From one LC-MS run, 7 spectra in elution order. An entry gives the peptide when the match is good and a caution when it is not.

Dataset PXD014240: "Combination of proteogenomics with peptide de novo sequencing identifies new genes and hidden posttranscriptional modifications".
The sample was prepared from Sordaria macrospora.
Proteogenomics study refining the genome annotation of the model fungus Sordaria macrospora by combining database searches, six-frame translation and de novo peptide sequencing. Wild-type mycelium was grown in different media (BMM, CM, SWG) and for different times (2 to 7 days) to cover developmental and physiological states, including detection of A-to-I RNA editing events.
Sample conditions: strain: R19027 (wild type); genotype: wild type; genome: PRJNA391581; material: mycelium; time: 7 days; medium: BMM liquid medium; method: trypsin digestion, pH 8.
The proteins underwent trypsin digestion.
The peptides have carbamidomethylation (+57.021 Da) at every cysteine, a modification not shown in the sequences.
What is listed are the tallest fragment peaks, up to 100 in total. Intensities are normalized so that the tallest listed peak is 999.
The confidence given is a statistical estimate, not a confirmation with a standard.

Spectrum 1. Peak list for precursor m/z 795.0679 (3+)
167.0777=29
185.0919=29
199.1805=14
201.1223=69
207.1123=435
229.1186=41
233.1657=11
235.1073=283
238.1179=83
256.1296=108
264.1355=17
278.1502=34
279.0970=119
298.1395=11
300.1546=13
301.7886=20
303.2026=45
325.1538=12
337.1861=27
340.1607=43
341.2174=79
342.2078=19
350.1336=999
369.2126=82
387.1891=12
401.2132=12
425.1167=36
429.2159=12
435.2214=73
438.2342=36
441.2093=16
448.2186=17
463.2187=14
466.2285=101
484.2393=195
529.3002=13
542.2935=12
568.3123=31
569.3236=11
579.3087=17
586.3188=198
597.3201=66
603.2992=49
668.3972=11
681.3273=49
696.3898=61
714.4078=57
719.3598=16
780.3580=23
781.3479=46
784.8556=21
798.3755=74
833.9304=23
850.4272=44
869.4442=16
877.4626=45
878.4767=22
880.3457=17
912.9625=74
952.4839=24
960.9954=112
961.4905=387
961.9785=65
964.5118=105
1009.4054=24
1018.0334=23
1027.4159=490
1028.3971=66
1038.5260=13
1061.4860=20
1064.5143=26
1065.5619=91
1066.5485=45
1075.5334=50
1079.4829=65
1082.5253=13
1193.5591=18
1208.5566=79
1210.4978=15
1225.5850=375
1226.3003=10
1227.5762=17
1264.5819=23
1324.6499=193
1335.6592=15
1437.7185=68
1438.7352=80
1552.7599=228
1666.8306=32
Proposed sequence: AYDLPSAIDLVCTSYKGPEGVK [almost certain, 99%]
Marked peaks:
m/z 350.1336: b_3
m/z 207.1123: a_2
m/z 1225.5850: y_11
m/z 235.1073: b_2
m/z 1552.7599: y_14
m/z 586.3188: y_6
m/z 484.2393: int. PSAID
m/z 1324.6499: y_12
m/z 279.0970: int. YD
m/z 960.9954: y_18++
m/z 256.1296: int. PSA
m/z 964.5118: y_9
m/z 1065.5619: y_10
m/z 238.1179: int. PSA-H2O
m/z 369.2126: int. LPSA
m/z 1208.5566: y_11-NH3
m/z 435.2214: a_4
m/z 201.1223: int. DL-CO
m/z 1437.7185: y_13
m/z 597.3201: int. PSAIDL
m/z 714.4078: y_7
m/z 1066.5485: y_20-NH3++
m/z 303.2026: y_3
m/z 877.4626: y_8
m/z 229.1186: int. DL
m/z 568.3123: y_6-H2O
m/z 185.0919: int. PS
m/z 952.4839: y_18-NH3++
m/z 719.3598: y_13++
m/z 463.2187: b_4
m/z 300.1546: int. AID
m/z 529.3002: y_5
m/z 387.1891: int. SAID

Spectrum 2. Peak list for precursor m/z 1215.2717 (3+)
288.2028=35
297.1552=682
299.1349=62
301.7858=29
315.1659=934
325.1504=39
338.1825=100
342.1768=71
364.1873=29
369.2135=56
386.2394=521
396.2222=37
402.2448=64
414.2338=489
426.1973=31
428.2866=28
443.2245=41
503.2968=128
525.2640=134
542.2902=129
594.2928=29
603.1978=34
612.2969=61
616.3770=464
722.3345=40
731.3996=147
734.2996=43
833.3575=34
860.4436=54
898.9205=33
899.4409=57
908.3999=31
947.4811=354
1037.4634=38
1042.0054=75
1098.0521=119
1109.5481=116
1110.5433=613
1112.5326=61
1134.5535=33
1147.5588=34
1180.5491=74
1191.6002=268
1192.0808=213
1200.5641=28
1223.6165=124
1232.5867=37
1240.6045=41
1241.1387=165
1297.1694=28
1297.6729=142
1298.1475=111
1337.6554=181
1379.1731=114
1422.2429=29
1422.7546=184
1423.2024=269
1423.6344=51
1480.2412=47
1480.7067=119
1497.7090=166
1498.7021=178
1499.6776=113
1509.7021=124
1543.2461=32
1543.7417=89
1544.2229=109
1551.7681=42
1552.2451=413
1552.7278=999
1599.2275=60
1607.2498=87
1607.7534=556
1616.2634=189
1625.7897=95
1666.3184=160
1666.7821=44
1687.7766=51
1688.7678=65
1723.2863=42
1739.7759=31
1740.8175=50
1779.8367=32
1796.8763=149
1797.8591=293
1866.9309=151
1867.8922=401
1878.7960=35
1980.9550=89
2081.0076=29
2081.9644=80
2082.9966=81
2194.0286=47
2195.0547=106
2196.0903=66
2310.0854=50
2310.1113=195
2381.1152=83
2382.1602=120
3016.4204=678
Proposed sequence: VTNVQSGDSYLVADLTLAGNKCNIYSEDITNLR [almost certain, 99%]
Marked peaks:
m/z 315.1659: b_3
m/z 297.1552: b_3-H2O
m/z 1110.5433: y_9
m/z 1607.7534: y_13-H2O
m/z 386.2394: a_4
m/z 414.2338: b_4
m/z 616.3770: y_5
m/z 1867.8922: y_16
m/z 947.4811: y_8
m/z 2310.1113: y_20
m/z 1337.6554: y_11
m/z 1498.7021: y_12 isotope
m/z 1497.7090: y_12
m/z 1796.8763: y_15
m/z 731.3996: y_6
m/z 525.2640: b_5-NH3
m/z 542.2902: b_5
m/z 503.2968: y_4
m/z 1223.6165: y_10
m/z 1098.0521: y_19++
m/z 1625.7897: y_13
m/z 1980.9550: y_17
m/z 1543.7417: y_28-NH3++ isotope
m/z 1607.2498: y_29-NH3++
m/z 342.1768: int. NVQ
m/z 402.2448: y_3
m/z 612.2969: b_6-NH3
m/z 860.4436: y_7
m/z 1551.7681: y_28++
m/z 1240.6045: y_22++
m/z 443.2245: int. TNVQ
m/z 396.2222: b_4-H2O
m/z 288.2028: y_2
m/z 898.9205: y_15++
m/z 1543.2461: y_28-NH3++
m/z 1779.8367: y_15-NH3
m/z 1422.2429: y_25++
m/z 364.1873: int. SYL
m/z 1297.1694: y_23++

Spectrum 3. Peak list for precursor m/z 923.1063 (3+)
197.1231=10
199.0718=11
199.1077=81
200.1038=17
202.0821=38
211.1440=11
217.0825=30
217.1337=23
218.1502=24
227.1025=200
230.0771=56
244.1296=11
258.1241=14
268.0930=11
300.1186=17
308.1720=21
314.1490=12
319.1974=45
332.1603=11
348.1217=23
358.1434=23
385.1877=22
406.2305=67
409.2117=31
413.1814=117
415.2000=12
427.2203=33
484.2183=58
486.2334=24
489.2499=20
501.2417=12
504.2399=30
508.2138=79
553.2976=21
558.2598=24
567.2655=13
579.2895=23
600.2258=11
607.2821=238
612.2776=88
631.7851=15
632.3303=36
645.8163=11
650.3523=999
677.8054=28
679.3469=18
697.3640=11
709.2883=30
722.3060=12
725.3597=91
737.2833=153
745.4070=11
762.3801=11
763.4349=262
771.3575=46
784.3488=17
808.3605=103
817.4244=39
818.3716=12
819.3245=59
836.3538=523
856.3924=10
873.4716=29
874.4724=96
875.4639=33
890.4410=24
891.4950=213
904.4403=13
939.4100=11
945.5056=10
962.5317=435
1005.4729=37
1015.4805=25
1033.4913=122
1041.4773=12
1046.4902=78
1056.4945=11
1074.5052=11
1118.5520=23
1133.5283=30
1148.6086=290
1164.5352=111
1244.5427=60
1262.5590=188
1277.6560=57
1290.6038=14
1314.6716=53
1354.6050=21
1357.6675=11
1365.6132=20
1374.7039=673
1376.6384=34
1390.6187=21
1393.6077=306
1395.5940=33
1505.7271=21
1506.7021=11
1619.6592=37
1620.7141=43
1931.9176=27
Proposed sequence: NDPSDAHVPISEMPEWAQIPFSTAK [almost certain, 99%]
Marked peaks:
m/z 650.3523: y_6
m/z 1374.7039: y_12
m/z 836.3538: b_8
m/z 962.5317: y_9
m/z 1393.6077: b_13
m/z 1148.6086: y_10
m/z 763.4349: y_7
m/z 607.2821: int. PSDAHV
m/z 891.4950: y_8
m/z 227.1025: int. PE
m/z 1262.5590: b_12
m/z 737.2833: b_7
m/z 413.1814: int. PEW
m/z 808.3605: a_8
m/z 874.4724: y_8-NH3
m/z 725.3597: int. PEWAQI
m/z 612.2776: int. PEWAQ
m/z 199.1077: int. PE-CO
m/z 508.2138: int. PSDAH
m/z 1046.4902: b_10
m/z 406.2305: y_4
m/z 819.3245: b_8-NH3
m/z 484.2183: int. PEWA
m/z 1277.6560: y_11
m/z 230.0771: b_2
m/z 319.1974: y_3
m/z 202.0821: a_2
m/z 427.2203: int. PISE
m/z 709.2883: a_7
m/z 1133.5283: b_11
m/z 217.0825: int. SE
m/z 558.2598: b_11-H2O++
m/z 218.1502: y_2
m/z 348.1217: int. SEM
m/z 358.1434: int. EMP
m/z 308.1720: int. AHV
m/z 553.2976: y_5
m/z 1365.6132: a_13
m/z 679.3469: y_12-NH3++
m/z 300.1186: int. DPS
m/z 200.1038: int. AQ
m/z 631.7851: b_12++
m/z 258.1241: int. WA
m/z 567.2655: b_11++
m/z 314.1490: int. PFS-H2O
m/z 1357.6675: y_12-NH3
m/z 600.2258: b_6
m/z 332.1603: int. PFS
m/z 211.1440: int. PI
m/z 199.0718: int. SE-H2O
m/z 945.5056: y_9-NH3

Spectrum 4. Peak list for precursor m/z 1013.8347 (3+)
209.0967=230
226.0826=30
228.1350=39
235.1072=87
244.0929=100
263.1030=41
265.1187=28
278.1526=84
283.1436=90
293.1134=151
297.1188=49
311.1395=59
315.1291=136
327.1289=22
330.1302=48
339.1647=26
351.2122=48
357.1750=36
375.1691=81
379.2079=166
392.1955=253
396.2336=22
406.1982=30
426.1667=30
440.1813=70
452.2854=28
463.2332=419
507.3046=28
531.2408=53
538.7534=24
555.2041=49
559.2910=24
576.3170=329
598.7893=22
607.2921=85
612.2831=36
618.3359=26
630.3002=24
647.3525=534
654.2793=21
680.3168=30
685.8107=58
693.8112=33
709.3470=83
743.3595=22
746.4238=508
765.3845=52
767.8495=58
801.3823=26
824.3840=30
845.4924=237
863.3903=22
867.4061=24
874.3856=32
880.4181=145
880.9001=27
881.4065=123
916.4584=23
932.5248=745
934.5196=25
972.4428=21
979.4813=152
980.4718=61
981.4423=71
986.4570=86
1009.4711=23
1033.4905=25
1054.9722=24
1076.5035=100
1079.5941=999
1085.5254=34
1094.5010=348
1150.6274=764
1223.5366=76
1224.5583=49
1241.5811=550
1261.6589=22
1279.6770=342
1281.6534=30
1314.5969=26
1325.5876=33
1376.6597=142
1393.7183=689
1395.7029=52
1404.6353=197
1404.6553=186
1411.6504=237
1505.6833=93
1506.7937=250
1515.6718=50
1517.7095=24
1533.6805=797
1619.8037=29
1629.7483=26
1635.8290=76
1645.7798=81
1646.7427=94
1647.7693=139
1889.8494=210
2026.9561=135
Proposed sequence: HAGIKEEDVDFYEINEAFSVVALANMK [almost certain, 99%]
Marked peaks:
m/z 1079.5941: y_10
m/z 1533.6805: b_13
m/z 1150.6274: y_11
m/z 932.5248: y_9
m/z 1393.7183: y_13
m/z 1241.5811: b_11
m/z 647.3525: y_6
m/z 746.4238: y_7
m/z 463.2332: y_4
m/z 1094.5010: b_10
m/z 1279.6770: y_12
m/z 576.3170: y_5
m/z 392.1955: y_3
m/z 1506.7937: y_14
m/z 845.4924: y_8
m/z 1889.8494: b_16
m/z 1404.6353: b_12
m/z 379.2079: b_4
m/z 979.4813: b_9
m/z 293.1134: int. YE
m/z 880.4181: b_8
m/z 315.1291: int. NEA
m/z 244.0929: int. NE
m/z 1076.5035: b_10-H2O
m/z 1646.7427: b_14
m/z 1505.6833: a_13
m/z 283.1436: int. FY-CO
m/z 235.1072: int. FS
m/z 278.1526: y_2
m/z 375.1691: y_3-NH3
m/z 1635.8290: y_15
m/z 440.1813: int. FYE
m/z 311.1395: int. FY
m/z 765.3845: b_7
m/z 1515.6718: b_13-H2O
m/z 555.2041: int. DFYE
m/z 297.1188: int. NEA-H2O
m/z 1224.5583: b_11-NH3
m/z 330.1302: int. DVD
m/z 351.2122: a_4
m/z 263.1030: int. DF
m/z 228.1350: int. IN
m/z 357.1750: int. EIN
m/z 612.2831: b_11-H2O++
m/z 693.8112: b_12-H2O++
m/z 226.0826: int. NE-H2O
m/z 426.1667: int. DFY
m/z 406.1982: int. YEI
m/z 265.1187: int. YE-CO
m/z 507.3046: b_5
m/z 880.9001: b_15++
m/z 339.1647: int. EIN-H2O
m/z 618.3359: b_6-H2O
m/z 1629.7483: b_14-NH3
m/z 538.7534: b_10-H2O++
m/z 559.2910: y_5-NH3
m/z 1261.6589: y_12-H2O
m/z 863.3903: b_8-NH3
m/z 972.4428: b_17-NH3++

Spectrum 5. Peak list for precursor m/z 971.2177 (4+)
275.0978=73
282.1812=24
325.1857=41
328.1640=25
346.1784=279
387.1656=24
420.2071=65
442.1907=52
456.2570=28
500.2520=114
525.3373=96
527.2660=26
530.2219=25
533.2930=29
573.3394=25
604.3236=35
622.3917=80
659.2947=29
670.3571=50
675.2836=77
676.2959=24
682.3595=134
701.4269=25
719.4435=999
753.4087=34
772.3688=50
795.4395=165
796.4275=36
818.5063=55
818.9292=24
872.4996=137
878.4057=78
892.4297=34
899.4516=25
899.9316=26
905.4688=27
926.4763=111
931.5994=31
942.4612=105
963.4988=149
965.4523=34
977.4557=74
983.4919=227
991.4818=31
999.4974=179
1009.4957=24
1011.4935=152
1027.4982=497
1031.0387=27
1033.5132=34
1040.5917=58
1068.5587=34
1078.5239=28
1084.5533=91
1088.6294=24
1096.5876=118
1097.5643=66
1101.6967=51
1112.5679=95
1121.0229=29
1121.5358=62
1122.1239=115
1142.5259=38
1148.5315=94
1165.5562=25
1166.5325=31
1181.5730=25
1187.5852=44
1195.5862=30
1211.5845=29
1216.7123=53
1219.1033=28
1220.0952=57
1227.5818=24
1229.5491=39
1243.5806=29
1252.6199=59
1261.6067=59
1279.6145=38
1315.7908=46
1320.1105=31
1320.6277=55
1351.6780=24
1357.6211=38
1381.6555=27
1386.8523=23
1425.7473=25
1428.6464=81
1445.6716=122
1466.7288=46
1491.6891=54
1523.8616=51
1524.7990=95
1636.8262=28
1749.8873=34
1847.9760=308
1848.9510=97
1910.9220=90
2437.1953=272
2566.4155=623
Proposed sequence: LARDPEIMGIM[Oxidation]SDPVMQAILQQAQSDPAALSEHM[Oxidation]R [more likely than not, 65%] or LARDPEIM[Oxidation]GIMSDPVMQAILQQAQSDPAALSEHM[Oxidation]R [less likely, 35%]
Marked peaks (top candidate):
m/z 1027.4982: y_9
m/z 2437.1953: y_22
m/z 983.4919: b_9
m/z 795.4395: b_7
m/z 963.4988: y_9-CH4SO
m/z 682.3595: b_6
m/z 1445.6716: b_13
m/z 1096.5876: b_10
m/z 926.4763: b_8
m/z 1910.9220: y_17
m/z 1428.6464: y_13
m/z 878.4057: b_16-NH3++
m/z 675.2836: y_5
m/z 977.4557: b_18-H2O++
m/z 442.1907: y_3-NH3
m/z 1187.5852: b_33+++
m/z 1229.5491: y_11
m/z 1357.6211: y_12
m/z 1142.5259: y_10
m/z 991.4818: y_18++
m/z 1320.1105: y_24++
m/z 1121.0229: y_20++
m/z 1219.1033: y_22++
m/z 1078.5239: y_10-CH4SO
m/z 456.2570: b_4
m/z 527.2660: int. PVMQA
m/z 1165.5562: y_11-CH4SO
m/z 328.1640: int. QQA
m/z 1009.4957: y_9-H2O

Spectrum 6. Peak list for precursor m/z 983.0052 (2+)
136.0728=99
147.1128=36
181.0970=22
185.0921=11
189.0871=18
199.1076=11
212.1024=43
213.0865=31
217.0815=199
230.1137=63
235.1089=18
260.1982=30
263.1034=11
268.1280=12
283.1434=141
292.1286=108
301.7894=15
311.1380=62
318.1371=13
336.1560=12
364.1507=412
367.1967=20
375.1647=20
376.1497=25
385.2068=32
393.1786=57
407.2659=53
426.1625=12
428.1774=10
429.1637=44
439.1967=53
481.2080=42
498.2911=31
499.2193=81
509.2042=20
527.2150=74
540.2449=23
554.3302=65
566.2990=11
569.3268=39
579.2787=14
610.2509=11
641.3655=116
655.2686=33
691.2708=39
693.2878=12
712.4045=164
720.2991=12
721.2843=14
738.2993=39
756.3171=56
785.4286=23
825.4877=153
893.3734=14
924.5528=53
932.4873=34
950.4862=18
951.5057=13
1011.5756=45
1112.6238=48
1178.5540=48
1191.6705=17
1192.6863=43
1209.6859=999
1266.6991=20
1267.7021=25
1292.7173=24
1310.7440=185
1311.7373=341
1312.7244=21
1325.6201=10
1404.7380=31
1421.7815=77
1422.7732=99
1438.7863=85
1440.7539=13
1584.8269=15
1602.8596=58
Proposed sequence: TDFYQTPTSVIASFFLK [almost certain, 99%]
Marked peaks:
m/z 1209.6859: y_11
m/z 364.1507: b_3
m/z 217.0815: b_2
m/z 1310.7440: y_12
m/z 712.4045: y_6
m/z 825.4877: y_7
m/z 283.1434: int. FY-CO
m/z 641.3655: y_5
m/z 292.1286: int. YQ
m/z 136.0728: imm. Y
m/z 1422.7732: y_13-NH3 isotope
m/z 1438.7863: y_13
m/z 499.2193: a_4
m/z 1421.7815: y_13-NH3
m/z 527.2150: b_4
m/z 554.3302: y_4
m/z 230.1137: int. QT
m/z 311.1380: int. FY
m/z 393.1786: int. YQT
m/z 756.3171: b_6
m/z 407.2659: y_3
m/z 924.5528: y_8
m/z 439.1967: int. FYQ
m/z 1112.6238: y_10
m/z 1011.5756: y_9
m/z 212.1024: int. QT-H2O
m/z 738.2993: b_6-H2O
m/z 569.3268: int. PTSVIA
m/z 147.1128: y_1
m/z 932.4873: y_16++
m/z 655.2686: b_5
m/z 385.2068: int. PTSV
m/z 498.2911: int. PTSVI
m/z 260.1982: y_2
m/z 1292.7173: y_12-H2O
m/z 540.2449: int. FYQT
m/z 181.0970: int. TP-H2O
m/z 509.2042: b_4-H2O
m/z 375.1647: int. YQT-H2O
m/z 235.1089: int. SF
m/z 189.0871: a_2
m/z 1191.6705: y_11-H2O
m/z 1584.8269: y_14-NH3
m/z 336.1560: a_3
m/z 426.1625: int. DFY
m/z 263.1034: int. DF
m/z 199.1076: int. TP

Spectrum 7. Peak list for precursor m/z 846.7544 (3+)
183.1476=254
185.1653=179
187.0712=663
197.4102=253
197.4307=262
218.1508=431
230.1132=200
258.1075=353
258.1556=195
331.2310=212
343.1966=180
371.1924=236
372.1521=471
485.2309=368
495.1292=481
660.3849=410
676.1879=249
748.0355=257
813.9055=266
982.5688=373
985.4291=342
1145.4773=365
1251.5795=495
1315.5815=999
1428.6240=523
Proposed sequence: DAANLSPIVTQLGLCCFEM[Oxidation]ALAK [highly likely, 90%]
Marked peaks:
m/z 1315.5815: y_11
m/z 187.0712: b_2
m/z 1251.5795: y_11-CH4SO
m/z 372.1521: b_4
m/z 218.1508: y_2
m/z 485.2309: b_5
m/z 1145.4773: y_9
m/z 258.1075: b_3
m/z 985.4291: y_8
m/z 331.2310: y_3
m/z 230.1132: a_3
m/z 343.1966: int. TQL